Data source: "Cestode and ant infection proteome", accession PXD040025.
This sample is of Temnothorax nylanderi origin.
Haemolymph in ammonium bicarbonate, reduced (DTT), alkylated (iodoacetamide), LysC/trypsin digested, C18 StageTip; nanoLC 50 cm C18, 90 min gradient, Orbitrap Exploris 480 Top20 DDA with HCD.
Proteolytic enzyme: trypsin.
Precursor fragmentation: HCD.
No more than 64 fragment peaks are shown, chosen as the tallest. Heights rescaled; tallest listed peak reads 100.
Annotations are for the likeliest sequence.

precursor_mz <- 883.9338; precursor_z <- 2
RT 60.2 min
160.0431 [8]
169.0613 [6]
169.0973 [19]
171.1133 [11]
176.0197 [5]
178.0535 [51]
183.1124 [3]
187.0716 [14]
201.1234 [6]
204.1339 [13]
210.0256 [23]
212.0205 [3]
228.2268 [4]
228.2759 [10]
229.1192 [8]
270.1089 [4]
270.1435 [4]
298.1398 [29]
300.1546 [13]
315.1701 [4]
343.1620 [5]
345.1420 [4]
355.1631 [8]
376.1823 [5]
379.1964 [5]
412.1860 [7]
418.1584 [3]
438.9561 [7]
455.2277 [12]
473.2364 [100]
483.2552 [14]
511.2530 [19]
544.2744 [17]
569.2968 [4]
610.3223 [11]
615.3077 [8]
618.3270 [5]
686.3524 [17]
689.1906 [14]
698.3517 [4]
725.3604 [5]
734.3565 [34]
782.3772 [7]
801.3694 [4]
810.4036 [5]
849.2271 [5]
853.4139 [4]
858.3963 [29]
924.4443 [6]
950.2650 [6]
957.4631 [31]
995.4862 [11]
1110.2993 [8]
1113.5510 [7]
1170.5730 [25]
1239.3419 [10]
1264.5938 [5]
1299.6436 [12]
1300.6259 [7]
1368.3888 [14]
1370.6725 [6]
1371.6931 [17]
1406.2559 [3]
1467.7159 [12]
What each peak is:
- 169.06: b2-H2O
- 169.10: internal PA
- 171.11: internal GI
- 187.07: b2
- 204.13: y2
- 270.11: internal PGD
- 298.14: internal PAE
- 300.15: b3
- 343.16: internal EGGV
- 355.16: internal PAEG
- 376.18: y4
- 379.20: b4-H2O
- 455.23: y5-H2O
- 473.24: y5
- 511.25: internal PAEGGV
- 544.27: y6
- 615.31: y7
- 686.35: y8
- 725.36: y17-H2O^2
- 734.36: y17^2
- 782.38: y18-NH3^2
- 801.37: y9
- 810.40: b9
- 858.40: y10
- 957.46: y11
- 1113.55: y13
- 1170.57: y14
- 1370.67: y16
- 1467.72: y17
Possible sequences:
#1 EGIPAEGGVVGDAAAPGDGK [0.99]
PTMs: none
Elemental formula: C74H119N21O29
Calculated monoisotopic mass: 1765.8483 Da
Precursor mass error: +2.7 ppm
Intensity explained: 60%
Cleavages seen: 14 of 19
Measured neutral mass: 1765.853 Da
Stretches of unproven order: E1-G2, A5-E6, G8-V9, G17-D18, G19-K20